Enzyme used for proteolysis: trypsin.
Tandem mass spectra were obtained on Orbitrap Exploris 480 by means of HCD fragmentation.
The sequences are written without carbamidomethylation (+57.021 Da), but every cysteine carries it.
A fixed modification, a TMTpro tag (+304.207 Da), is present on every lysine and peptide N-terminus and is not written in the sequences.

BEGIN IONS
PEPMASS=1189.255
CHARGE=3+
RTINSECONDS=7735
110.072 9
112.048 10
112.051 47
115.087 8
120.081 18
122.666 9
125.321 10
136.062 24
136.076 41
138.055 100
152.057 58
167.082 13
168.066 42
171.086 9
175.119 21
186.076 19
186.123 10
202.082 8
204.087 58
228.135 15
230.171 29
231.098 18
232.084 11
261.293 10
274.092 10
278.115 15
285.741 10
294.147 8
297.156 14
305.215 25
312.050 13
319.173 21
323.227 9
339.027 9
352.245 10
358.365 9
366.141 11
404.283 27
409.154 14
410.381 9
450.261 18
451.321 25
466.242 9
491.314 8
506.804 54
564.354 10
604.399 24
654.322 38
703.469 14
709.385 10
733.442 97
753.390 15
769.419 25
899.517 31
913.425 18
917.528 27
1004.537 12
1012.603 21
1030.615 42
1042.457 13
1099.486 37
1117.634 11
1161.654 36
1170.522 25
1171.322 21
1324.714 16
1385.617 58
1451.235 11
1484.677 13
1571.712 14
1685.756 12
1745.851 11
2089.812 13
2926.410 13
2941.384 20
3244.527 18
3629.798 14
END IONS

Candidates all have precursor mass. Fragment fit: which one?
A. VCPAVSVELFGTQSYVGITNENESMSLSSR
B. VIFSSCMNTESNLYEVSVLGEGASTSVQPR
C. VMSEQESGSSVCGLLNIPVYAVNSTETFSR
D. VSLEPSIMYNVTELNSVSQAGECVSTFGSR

Pick D, VSLEPSIMYNVTELNSVSQAGECVSTFGSR. Matched b and y ions per candidate: 2 for A, 2 for B, 2 for C and 21 for D.

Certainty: near certain
What each peak is: y1 = 175.12 | y3 = 319.17 | y4 = 466.24 | y6 = 654.32 | y7 = 753.39 | y8 = 913.43 | y9 = 1042.46 | y10 = 1099.49 | y11 = 1170.52 | y13 = 1385.62 | y14 = 1484.68 | y15 = 1571.71 | y16 = 1685.76 | b1 = 404.28 | b2 = 491.31 | b3 = 604.40 | b4 = 733.44 | b6 = 917.53 | b7 = 1030.62 | b8 = 1161.65 | b9 = 1324.71 | b6-H2O = 899.52 | b7-H2O = 1012.60 | int(NS) = 202.08 | int(LN) = 228.14 | int(TE) = 231.10 | int(YN) = 278.12 | int(MYN) = 409.15 | F immonium = 120.08 | Y immonium = 136.08 | whole tag = 305.22